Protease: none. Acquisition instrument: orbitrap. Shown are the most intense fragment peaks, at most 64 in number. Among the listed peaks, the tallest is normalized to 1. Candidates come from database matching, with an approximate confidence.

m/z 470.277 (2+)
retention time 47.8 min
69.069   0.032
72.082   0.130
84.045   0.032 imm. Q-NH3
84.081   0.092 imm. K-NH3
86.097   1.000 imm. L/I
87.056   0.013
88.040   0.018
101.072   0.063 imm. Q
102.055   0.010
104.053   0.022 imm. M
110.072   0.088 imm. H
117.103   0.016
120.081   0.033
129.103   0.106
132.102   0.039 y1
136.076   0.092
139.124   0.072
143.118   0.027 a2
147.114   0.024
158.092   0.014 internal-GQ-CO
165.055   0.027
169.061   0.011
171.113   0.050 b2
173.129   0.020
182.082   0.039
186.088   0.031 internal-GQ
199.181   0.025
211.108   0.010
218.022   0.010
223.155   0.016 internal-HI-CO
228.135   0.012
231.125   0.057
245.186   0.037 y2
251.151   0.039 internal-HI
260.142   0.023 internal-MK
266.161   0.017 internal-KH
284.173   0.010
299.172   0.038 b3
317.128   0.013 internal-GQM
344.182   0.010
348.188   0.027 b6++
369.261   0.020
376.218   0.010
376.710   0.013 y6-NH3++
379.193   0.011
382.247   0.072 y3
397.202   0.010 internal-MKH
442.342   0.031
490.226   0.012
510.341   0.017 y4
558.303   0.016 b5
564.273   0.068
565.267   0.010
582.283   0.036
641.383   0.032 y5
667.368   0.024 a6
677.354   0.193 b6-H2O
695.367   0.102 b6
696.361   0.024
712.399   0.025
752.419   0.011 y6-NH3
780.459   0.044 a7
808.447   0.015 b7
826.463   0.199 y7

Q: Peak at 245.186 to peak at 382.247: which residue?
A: Gap: 137.061 | Match: histidine (H) | Residue mass: 137.059

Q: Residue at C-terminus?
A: Residue: leucine or isoleucine (L/I).

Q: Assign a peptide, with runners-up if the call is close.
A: IGQMKHIL (prob. 99%)

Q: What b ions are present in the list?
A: b2, b3, b5, b6 and b7.

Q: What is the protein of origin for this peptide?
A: Exocyst complex component 5 (EXOC5, O00471), residues 544 to 551.

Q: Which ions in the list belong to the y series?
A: y1, y2, y3, y4, y5 and y7.

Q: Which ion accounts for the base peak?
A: Peak at m/z 86.097, assigned imm. L/I: the immonium ion of leucine or isoleucine.